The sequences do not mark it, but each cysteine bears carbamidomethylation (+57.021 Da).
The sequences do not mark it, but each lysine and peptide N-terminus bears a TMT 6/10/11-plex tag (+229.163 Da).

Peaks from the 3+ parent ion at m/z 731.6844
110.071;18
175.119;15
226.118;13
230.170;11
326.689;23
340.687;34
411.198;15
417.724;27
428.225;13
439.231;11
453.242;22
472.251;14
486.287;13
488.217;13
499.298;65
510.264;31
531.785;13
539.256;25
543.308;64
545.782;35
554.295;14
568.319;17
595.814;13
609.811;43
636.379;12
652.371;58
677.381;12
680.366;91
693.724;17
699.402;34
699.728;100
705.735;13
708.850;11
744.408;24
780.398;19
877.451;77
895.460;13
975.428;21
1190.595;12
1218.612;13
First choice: GAGAGHPGAGGAQPPDS[Phospho]PAGVR
Assignment confidence: 0.99
Other contenders: n/a
PTMs: phosphorylation on S17 | Elemental formula: C86[13C]4H143N29[15N]O32P | Precursor mass error: -0.6 ppm | Share of listed intensity explained: 68% | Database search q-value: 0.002 | Protein's organism: Homo sapiens | Observed mass: 2192.031 Da | Residues whose order the peaks leave open: G1-A4, P7-G8, P14-S17, P18-V21
Peak labels:
110.071 imm(H)
175.119 y1
226.118 internal-QP
230.170 whole tag
340.687 b6++
411.198 internal-PGAGGA
417.724 b8++
439.231 y9-H3PO4++
453.242 b9++
486.287 b4
488.217 y9++
499.298 y5
510.264 b11++
543.308 b5
545.782 b12++
568.319 y6-H3PO4
609.811 b13++
652.371 a6
680.366 b6
780.398 y8-H3PO4
877.451 y9-H3PO4
975.428 y9
1190.595 y13-H3PO4
1218.612 b13

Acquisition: Material from Homo sapiens was analysed. Experimental condition: material: pituitary tumour tissue; clinical group: non-functioning pituitary tumour; extract: TiO2 phosphopeptide enrichment; tmt channels: non-invasive/non-recurrent (126), invasive (127, 129), recurrent (130); fraction: bRPLC fraction 5. Enzymatic digestion was performed using trypsin. How were the spectra acquired? On LTQ Orbitrap, using HCD.